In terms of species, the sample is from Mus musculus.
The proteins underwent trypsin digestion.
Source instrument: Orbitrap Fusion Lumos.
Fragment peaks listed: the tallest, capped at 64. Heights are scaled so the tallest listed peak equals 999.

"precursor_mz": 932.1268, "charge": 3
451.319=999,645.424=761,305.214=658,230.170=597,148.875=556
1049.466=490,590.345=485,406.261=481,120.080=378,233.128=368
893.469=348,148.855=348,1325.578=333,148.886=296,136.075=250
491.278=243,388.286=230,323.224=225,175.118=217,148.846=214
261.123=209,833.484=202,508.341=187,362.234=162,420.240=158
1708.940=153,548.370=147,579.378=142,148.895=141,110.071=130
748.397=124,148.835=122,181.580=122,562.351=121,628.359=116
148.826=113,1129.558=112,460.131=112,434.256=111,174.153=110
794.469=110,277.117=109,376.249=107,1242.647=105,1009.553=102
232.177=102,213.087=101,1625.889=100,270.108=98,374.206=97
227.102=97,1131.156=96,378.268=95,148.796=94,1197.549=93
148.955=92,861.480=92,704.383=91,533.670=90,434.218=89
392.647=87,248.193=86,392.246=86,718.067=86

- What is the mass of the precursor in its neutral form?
  Mass (neutral) 2793.359 Da, computed as (m/z − 1.00728) × 3.

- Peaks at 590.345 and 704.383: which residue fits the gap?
  The gap is 114.038, which matches asparagine (N), residue mass 114.043.

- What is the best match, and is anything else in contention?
  #1 (tmtpro)-DAVNDDDFEPYLSSQTNQK(tmtpro)	99%

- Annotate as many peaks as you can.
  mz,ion
451.319,y1
305.214,whole tag
1049.466,b7
590.345,b3
120.080,F immonium
1325.578,b9
136.075,Y immonium
491.278,b2
420.240,b1
579.378,y2
562.351,a3
460.131,internal NDDD
794.469,y4
1009.553,y6
374.206,internal PYL
704.383,b4
392.246,a1

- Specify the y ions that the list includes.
  y1, y2, y4 and y6.

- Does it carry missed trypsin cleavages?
  Zero missed sites.

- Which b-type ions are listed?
  b1, b2, b3, b4, b7 and b9.